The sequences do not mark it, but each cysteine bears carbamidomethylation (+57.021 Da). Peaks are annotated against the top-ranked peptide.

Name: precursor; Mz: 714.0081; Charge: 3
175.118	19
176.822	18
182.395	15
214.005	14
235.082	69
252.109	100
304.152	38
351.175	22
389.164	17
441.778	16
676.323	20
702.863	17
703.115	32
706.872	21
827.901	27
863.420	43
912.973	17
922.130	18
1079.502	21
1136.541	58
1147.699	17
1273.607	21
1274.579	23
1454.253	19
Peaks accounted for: 252.109 [b2], 235.082 [b2-NH3], 1136.541 [y11], 304.152 [b6++], 351.175 [b3], 1273.607 [y12], 1079.502 [y10], 676.323 [y6-H2O], 175.118 [y1]
Best match: NHVAGQM[Oxidation]LHGGGSK[Propionyl]FNSGNR
Posterior probability: 35%
Alternative assignments: something unlisted (65%)
Measured neutral mass: 2139.002 Da

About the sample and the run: The sample was sourced from Mus musculus. Urea lysis, reduction, alkylation, trypsin digestion; acetyl-lysine peptide immunoaffinity enrichment (PTMScan kit); label-free nano-LC (C18, 170 min gradient) on Q Exactive HF, positive mode, data-dependent top 10 acquisition. Experimental condition: strain: 3T3-L1; material: differentiating adipocyte cells; extract: acetyl-lysine peptide immunoaffinity enrichment. Cleaved with trypsin. Instrument | Q Exactive HF.